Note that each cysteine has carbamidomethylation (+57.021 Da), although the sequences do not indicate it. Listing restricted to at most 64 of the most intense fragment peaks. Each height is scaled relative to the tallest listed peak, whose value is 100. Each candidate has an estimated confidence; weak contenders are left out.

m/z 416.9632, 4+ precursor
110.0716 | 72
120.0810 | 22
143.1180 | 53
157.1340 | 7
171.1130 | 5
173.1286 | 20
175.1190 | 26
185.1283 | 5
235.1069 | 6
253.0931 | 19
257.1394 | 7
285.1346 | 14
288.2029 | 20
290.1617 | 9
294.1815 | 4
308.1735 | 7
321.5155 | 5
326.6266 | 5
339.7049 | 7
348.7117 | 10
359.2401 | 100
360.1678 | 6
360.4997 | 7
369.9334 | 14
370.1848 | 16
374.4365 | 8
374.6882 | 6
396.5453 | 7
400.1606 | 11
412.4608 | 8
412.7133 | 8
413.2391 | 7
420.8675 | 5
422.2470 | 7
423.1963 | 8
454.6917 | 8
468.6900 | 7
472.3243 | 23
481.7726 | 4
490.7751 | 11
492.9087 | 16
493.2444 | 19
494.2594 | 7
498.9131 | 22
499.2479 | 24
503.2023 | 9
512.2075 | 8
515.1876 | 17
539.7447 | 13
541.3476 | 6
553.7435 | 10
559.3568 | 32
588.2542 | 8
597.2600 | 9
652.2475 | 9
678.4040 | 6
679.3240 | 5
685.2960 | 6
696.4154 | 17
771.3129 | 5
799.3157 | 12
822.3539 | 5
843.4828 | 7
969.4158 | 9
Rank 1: GLHDFDHFHSLAIR, probability 99%
Mods: none | Formula: C76H109N23O20 | Calculated mass: 1663.8219 Da | Precursor mass error: +1.1 ppm | Explained intensity: 76% | Order not fixed by the main ion series: G1-L2, F5-D6
Matched peaks:
110.0716  H immonium
120.0810  F immonium
143.1180  a2
157.1340  internal-LA-CO
171.1130  b2
175.1190  y1
185.1283  internal-LA
253.0931  internal-HD
257.1394  internal-HF-CO
285.1346  internal-HF
288.2029  y2
290.1617  b3-H2O
308.1735  b3
339.7049  y6-H2O++
348.7117  y6++
359.2401  y3
374.4365  y12++++
374.6882  y12++++ 13C
400.1606  internal-HDF
412.4608  prec-H2O++++
412.7133  prec-H2O++++ 13C
413.2391  y7-H2O++
422.2470  y7++
423.1963  b4
472.3243  y4
481.7726  y8-H2O++
490.7751  y8++
498.9131  y12+++
499.2479  y12+++ 13C
515.1876  internal-HDFD
541.3476  y5-H2O
553.7435  b9++
559.3568  y5
588.2542  b10-H2O++
597.2600  b10++
678.4040  y6-H2O
685.2960  b6
696.4154  y6
822.3539  b7
843.4828  y7
969.4158  b8

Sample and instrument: Material from Homo sapiens was analysed. The peptide ions were fragmented by HCD.